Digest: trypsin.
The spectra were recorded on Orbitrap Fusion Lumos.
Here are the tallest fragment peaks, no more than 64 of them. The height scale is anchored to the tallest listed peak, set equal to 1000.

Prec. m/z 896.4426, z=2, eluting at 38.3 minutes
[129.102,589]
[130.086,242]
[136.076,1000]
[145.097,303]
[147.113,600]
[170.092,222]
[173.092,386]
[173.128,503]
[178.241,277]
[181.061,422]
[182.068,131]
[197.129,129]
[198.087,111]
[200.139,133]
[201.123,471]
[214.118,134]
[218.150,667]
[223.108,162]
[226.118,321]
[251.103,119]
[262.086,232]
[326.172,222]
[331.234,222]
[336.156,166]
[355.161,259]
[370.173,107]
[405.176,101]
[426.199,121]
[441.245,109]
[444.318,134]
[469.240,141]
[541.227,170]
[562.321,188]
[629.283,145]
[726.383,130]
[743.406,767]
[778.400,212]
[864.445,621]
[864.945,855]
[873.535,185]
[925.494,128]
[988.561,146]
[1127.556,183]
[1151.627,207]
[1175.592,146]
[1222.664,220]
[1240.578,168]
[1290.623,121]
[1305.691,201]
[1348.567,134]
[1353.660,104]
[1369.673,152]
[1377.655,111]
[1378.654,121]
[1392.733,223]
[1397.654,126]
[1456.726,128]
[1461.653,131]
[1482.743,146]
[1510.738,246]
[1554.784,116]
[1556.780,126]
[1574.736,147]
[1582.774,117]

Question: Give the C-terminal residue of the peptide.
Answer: It is lysine (K).

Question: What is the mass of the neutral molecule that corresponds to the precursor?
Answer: The m/z less the proton mass (1.00728), all multiplied by 2, is 1790.871 Da.

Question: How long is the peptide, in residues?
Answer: 15 residues.

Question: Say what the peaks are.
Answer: y1 +K at 147.113; y2 +A at 218.150; y3 +L at 331.234; y4 +L at 444.318; y7 +RLC[Carbamidomethyl] at 873.535; y8 +D at 988.561; y9 +Y at 1151.627; y10 +A at 1222.664; y12 +SM[Oxidation] at 1456.726; b2 +TA at 173.092; b3 +Y at 336.156; b11 at 1348.567; b12 +L at 1461.653; b13 +L at 1574.736; y1-H2O at 129.102; y1-NH3 at 130.086; y2-H2O at 200.139; y2-NH3 at 201.123; y11-CH4SO at 1305.691; y12-CH4SO at 1392.733; b4-H2O at 405.176; b12-CH4SO at 1397.654; b13-CH4SO at 1510.738; a2 at 145.097; p-CH4SO++ at 864.445; Y immonium at 136.076; p-CH4SO++ isotope at 864.945

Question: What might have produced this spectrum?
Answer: TAYSM[Oxidation]AYDRLC[Carbamidomethyl]LLAK (confidence 0.99)
Further peaks fit a co-eluting peptide: TVVNSYSDSYINTLSK, 2+, precursor 895.94. Ions: y5 at 562.321; y8 at 925.494; y10 at 1127.556; y11 at 1290.623; y12 at 1377.655